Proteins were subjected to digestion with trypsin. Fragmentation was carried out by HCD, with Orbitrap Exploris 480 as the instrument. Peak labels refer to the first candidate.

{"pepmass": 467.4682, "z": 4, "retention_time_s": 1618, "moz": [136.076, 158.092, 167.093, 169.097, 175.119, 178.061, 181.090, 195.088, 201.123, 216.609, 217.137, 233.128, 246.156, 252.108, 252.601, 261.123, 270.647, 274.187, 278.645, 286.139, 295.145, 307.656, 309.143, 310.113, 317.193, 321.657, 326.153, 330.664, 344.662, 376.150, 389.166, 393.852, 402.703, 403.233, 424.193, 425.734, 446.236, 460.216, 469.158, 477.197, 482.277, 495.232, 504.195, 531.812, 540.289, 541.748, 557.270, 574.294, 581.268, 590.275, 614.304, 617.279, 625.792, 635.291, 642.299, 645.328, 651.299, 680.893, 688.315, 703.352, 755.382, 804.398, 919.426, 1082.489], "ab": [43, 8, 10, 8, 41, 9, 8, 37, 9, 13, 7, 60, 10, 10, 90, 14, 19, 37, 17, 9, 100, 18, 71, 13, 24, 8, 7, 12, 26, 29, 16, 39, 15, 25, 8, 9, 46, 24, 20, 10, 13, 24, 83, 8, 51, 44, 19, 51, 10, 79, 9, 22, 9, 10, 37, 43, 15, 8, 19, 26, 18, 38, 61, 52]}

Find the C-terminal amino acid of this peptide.
R = arginine.

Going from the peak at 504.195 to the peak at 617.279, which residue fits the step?
The spacing comes out at 113.084. That corresponds to leucine or isoleucine (L/I), residue mass 113.084.

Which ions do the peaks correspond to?
175.119  y1+
274.187  y2+
403.233  y3+
540.289  y4+
270.647  y4++
703.352  y5+
804.398  y6+
402.703  y6++
919.426  y7+
460.216  y7++
1082.489  y8+
541.748  y8++
590.275  y9++
393.852  y9+++
625.792  y10++
195.088  b2+
252.108  b3+
389.166  b4+
504.195  b5+
252.601  b5++
617.279  b6+
309.143  b6++
688.315  b7+
344.662  b7++
158.092  y1-NH3+
581.268  y9-H2O++
167.093  a2+
169.097  int(AP)
233.128  int(PY-CO)
261.123  int(PY)
310.113  int(GHD)
376.150  int(PYD)
477.197  int(PYDT)
136.076  immonium Y

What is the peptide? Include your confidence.
GHGHDLAPYDTYHEVR (confidence 99%)
Apparently also in the isolation window: ATHNAFLAQEAAR (3+), giving y2+ 246.156, y3+ 317.193, b4+ 424.193, y4+ 446.236, b5+ 495.232, y5+ 574.294, b6+ 642.299, y6+ 645.328, b7+ 755.382